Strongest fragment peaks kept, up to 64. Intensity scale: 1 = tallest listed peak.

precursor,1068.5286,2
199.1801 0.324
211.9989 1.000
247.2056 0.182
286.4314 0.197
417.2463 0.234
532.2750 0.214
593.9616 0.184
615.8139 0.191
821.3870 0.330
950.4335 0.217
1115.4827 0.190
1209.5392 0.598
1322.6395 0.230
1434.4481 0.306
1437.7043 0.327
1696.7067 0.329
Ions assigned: nothing assigned
Peptide candidates: no confident match
Neutral mass: 2135.043 Da

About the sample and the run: Origin (species): Bacillus subtilis subsp. subtilis str. 168. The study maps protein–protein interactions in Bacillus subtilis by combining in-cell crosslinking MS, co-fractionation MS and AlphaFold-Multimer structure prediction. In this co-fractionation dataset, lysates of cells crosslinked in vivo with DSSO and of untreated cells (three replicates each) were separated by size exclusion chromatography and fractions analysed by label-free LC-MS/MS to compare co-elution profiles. Experimental condition: strain: 168. The peptides come from proteins digested with trypsin. For these measurements the instrument was Q Exactive.